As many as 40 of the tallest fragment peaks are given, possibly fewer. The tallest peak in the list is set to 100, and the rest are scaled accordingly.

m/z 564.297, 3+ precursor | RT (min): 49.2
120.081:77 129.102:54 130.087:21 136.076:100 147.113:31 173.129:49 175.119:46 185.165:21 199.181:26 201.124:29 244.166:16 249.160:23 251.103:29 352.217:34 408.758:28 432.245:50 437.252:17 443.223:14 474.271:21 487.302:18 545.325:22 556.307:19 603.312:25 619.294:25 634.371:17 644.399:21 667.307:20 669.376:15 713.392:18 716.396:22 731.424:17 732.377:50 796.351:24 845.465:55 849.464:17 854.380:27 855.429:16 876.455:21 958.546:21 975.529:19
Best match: LSNQILVQENDYVR
Assignment confidence: probable
Modified residues: none; Formula: C73H119N21O25; Calculated monoisotopic mass: 1689.8686 Da; Explained intensity: 23%; Bonds covered: 5 of 13; Neutral mass: 1689.869 Da
Annotated peaks:
120.081 77 ?
129.102 54 ?
130.087 21 ?
136.076 100 immonium Y
147.113 31 ?
173.129 49 a2
175.119 46 y1
185.165 21 ?
199.181 26 ?
201.124 29 b2
244.166 16 ?
249.160 23 ?
251.103 29 ?
352.217 34 ?
408.758 28 ?
432.245 50 ?
437.252 17 y3
443.223 14 b4
474.271 21 ?
487.302 18 ?
545.325 22 ?
556.307 19 b5
603.312 25 ?
619.294 25 ?
634.371 17 ?
644.399 21 ?
667.307 20 ?
669.376 15 ?
713.392 18 ?
716.396 22 ?
731.424 17 ?
732.377 50 ?
796.351 24 ?
845.465 55 ?
849.464 17 ?
854.380 27 ?
855.429 16 ?
876.455 21 ?
958.546 21 ?
975.529 19 ?
Probably mixed in: RKPYSVILLDEVEK/3 at m/z 563.66, with 147.113 = y1, 619.294 = y5, 731.424 = b6, 732.377 = y6, 845.465 = y7, 958.546 = y8

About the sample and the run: Taxon: Maribacter sp. MAR_2009_72. Protease for the digest: trypsin. Fragmentation was carried out by HCD, with Q Exactive HF as the instrument.